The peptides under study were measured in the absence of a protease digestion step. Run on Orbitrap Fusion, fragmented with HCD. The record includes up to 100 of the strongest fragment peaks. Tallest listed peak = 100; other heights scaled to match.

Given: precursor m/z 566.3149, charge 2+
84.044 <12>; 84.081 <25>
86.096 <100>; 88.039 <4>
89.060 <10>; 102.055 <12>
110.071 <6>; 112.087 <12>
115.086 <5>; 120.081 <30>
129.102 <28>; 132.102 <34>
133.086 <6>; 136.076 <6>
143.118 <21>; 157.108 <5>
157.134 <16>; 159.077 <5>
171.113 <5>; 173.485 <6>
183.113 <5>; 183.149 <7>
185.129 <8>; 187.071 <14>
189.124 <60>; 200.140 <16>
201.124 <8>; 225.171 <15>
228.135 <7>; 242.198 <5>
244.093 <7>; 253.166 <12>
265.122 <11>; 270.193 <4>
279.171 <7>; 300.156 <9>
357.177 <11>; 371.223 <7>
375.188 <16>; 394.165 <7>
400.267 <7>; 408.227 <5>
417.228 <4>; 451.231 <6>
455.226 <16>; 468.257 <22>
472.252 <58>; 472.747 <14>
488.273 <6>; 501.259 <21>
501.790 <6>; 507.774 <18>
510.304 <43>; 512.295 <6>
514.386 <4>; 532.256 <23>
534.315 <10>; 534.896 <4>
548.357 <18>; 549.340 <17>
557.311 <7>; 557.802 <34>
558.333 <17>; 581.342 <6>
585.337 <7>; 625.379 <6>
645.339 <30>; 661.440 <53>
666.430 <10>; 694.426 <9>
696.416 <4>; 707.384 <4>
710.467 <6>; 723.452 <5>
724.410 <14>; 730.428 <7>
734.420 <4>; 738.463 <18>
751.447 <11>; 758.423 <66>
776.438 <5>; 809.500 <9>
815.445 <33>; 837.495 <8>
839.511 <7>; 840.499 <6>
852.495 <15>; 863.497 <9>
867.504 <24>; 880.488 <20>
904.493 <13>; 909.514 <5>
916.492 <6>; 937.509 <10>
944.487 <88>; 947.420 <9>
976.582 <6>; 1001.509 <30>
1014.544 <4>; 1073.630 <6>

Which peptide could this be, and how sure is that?
NLQRLLEM[Oxidation]V 99%

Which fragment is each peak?
265.12 y(2) | 394.17 y(3) | 776.44 y(6) | 904.49 y(7) | 228.14 b(2) | 512.30 b(4) | 625.38 b(5) | 738.46 b(6) | 867.50 b(7) | 1014.54 b(8) | 507.77 b(8)^2+ | 201.12 y(2)-CH4SO | 758.42 y(6)-H2O | 840.50 y(7)-CH4SO | 200.14 a(2) | 710.47 a(6) | 839.51 a(7) | 534.32 parent-CH4SO^2+ | 557.31 parent-H2O^2+ | 557.80 parent-NH3^2+ | 84.04 immonium E-H2O | 86.10 immonium L/I | 102.06 immonium E | 112.09 immonium R-NH3
Another precursor seems to contribute: RLM[Oxidation]DLLGEGL [z=2] - 132.10 y(1) | 189.12 y(2) | 270.19 b(2) | 375.19 y(4) | 417.23 b(3) | 488.27 y(5) | 532.26 b(4) | 645.34 b(5) | 815.45 b(7) | 944.49 b(8) | 1001.51 b(9)